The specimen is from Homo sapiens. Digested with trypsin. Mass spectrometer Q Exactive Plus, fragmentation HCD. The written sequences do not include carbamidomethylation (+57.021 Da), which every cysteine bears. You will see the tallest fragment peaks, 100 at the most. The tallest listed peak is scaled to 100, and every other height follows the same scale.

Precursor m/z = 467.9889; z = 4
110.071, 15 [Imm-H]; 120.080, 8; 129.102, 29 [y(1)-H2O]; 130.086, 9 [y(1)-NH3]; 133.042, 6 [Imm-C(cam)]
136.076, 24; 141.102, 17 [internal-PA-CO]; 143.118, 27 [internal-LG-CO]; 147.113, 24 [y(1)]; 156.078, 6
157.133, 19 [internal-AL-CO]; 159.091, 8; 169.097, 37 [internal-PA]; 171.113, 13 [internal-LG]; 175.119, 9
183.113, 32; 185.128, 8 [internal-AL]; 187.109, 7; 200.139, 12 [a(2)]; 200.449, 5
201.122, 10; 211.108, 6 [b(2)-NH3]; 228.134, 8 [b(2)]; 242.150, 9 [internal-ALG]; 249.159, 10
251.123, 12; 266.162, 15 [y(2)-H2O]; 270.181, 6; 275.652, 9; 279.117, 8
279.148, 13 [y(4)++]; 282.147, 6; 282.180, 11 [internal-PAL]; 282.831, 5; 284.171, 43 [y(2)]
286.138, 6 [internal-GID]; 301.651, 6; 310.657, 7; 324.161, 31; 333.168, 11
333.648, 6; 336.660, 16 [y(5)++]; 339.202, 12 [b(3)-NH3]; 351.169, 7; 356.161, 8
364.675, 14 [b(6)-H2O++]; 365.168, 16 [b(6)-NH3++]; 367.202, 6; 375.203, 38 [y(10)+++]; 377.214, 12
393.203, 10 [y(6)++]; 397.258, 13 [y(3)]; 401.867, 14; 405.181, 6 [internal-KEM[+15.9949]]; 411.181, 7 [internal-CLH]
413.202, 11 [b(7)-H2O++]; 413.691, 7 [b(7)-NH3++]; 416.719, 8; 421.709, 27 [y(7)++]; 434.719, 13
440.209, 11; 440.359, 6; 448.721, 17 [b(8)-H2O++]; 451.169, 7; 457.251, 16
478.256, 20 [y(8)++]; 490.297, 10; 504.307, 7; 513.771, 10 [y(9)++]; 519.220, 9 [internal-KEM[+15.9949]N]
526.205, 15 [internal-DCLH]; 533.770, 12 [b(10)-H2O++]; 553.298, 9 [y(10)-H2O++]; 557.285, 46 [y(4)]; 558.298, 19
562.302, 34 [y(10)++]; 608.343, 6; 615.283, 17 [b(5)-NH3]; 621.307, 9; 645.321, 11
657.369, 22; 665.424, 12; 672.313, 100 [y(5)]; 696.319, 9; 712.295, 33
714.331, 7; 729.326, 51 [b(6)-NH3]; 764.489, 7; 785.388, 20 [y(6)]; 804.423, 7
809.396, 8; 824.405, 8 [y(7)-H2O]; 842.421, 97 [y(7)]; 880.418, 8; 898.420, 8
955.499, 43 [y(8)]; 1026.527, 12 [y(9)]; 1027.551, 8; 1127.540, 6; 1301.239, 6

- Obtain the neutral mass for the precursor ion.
  By the relation M = (m/z − 1.00728) × 4, M is 1867.926 Da.

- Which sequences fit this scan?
  QVKEM[+15.9949]NPALGIDCLHK
P(correct): 0.99

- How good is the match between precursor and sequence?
  The theoretical value, m/z 467.9894, yields a relative error of -1.0 ppm.

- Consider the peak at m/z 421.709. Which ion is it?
  Peak m/z 421.709 -> y(7)++: the last 7 residues (GIDCLHK), charge 2+.

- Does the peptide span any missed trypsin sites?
  1, on the C-terminal side of K3.